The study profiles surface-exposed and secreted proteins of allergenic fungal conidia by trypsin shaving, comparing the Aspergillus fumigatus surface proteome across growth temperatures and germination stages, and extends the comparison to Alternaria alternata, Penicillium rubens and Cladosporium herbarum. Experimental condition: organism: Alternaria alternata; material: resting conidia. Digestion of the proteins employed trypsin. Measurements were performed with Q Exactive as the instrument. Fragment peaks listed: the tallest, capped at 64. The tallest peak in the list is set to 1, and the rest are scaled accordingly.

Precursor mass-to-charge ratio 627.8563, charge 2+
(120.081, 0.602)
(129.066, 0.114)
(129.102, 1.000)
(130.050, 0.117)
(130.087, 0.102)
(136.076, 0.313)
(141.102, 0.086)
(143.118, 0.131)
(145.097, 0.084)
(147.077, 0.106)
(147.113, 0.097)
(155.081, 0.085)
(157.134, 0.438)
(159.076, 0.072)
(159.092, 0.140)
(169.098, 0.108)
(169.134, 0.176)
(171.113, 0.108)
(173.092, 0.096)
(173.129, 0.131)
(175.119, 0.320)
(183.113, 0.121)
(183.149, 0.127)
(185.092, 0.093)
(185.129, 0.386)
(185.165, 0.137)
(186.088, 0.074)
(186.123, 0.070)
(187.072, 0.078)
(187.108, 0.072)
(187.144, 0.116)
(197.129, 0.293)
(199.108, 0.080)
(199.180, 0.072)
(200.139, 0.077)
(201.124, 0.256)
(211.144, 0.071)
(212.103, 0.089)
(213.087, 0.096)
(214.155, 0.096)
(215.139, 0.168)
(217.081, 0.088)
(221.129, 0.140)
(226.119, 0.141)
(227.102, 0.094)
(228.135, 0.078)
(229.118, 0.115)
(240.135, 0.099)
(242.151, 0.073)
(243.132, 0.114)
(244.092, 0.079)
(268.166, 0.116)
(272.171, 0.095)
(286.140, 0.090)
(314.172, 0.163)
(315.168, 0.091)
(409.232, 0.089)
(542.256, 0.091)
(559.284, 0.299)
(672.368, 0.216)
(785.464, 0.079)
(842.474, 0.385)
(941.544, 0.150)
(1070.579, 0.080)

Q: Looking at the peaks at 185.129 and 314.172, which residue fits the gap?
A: Subtraction gives 129.043, which matches the residue mass of glutamate (E) (129.043).

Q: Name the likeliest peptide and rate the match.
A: AIEVGILPSAER
Estimated probability: 99%

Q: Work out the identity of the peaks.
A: 175.12 y1 | 559.28 y5 | 672.37 y6 | 842.47 y8 | 941.54 y9 | 1070.58 y10 | 185.13 b2 | 314.17 b3 | 542.26 y5-NH3 | 157.13 a2 | 286.14 internal-EVG

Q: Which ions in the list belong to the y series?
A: y1, y5, y6, y8, y9 and y10.

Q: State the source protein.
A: P-type Na(+) transporter (AA0117_g12531, A0A177E3K5, Alternaria alternata), residues 642 to 653.

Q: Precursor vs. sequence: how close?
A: Calculated m/z: 627.8563; error: +0.1 ppm.

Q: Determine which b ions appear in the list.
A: b2 and b3.